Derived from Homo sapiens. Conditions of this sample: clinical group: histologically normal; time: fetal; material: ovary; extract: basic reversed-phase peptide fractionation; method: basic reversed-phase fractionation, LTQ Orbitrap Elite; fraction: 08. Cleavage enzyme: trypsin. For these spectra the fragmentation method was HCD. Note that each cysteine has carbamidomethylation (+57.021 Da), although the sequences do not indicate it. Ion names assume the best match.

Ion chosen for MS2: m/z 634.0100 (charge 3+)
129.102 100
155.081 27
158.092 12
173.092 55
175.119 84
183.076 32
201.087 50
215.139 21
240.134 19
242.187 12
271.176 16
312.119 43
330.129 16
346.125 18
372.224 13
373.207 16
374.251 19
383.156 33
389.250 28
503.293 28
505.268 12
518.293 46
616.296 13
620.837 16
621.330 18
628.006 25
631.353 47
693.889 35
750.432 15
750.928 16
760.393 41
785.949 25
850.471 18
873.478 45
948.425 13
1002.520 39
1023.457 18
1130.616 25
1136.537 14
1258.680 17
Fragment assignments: 175.119 y1; 374.251 y3; 503.293 y4; 631.353 y5; 760.393 y6; 873.478 y7; 1002.520 y8; 1130.616 y9; 1258.680 y10; 693.889 y11 2+; 750.432 y12 2+; 785.949 y13 2+; 850.471 y14 2+; 201.087 b2; 330.129 b3; 158.092 y1-NH3; 620.837 y10-H2O 2+; 621.330 y10-NH3 2+; 183.076 b2-H2O; 312.119 b3-H2O; 383.156 b4-H2O; 505.268 b9-H2O 2+; 173.092 a2; 628.006 prec-H2O 3+; 242.187 int LK; 750.928 y12 2+ isotope
Assignment: EAEALKQKELEQEAKR, high, 99%
PTMs: none
Formula: C80H138N24O29
Mass error: +1.1 ppm
Backbone bonds with an ion: 13 of 15
Protein match: Microfibrillar-associated protein 1 (MFAP1, P55081)
Position in protein: 216-231
Precursor neutral mass: 1899.008 Da
Residues the ladder does not order: E1-A2, A14-K15